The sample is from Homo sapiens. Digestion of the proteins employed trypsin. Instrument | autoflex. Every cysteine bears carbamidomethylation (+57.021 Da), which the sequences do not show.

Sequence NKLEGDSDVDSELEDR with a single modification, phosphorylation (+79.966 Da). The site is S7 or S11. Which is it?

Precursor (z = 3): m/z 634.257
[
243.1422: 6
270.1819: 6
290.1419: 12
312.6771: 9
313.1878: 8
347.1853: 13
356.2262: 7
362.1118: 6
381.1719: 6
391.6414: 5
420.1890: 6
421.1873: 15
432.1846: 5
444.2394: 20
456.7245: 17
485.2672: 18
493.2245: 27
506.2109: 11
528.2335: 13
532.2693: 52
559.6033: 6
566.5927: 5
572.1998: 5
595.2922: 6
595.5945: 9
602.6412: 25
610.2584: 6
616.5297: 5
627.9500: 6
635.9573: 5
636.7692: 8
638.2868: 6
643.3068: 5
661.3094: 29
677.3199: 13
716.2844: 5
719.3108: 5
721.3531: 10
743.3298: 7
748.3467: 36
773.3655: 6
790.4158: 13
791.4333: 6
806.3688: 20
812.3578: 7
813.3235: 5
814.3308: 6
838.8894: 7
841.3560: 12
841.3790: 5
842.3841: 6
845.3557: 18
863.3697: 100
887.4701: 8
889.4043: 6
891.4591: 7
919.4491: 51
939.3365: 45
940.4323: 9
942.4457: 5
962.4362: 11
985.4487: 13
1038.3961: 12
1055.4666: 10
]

Judged by y6 at 748.3467, y7 at 863.3697 and b8 at 939.3365, the fit is to S7 and not to S11. Modified at S7: NKLEGDS(+79.97)DVDSELEDR.

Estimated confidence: firm, 99%
Fragment ions: 243.1422 -> b2; 290.1419 -> y2; 356.2262 -> b3; 421.1873 -> b8-H3PO4^2+; 432.1846 -> y7^2+; 485.2672 -> b4; 528.2335 -> b10-H3PO4^2+; 532.2693 -> y4; 643.3068 -> y5-H2O; 661.3094 -> y5; 748.3467 -> y6; 841.3560 -> b8-H3PO4; 845.3557 -> y7-H2O; 863.3697 -> y7; 939.3365 -> b8; 940.4323 -> b9-H3PO4; 962.4362 -> y8; 1038.3961 -> b9; 1055.4666 -> b10-H3PO4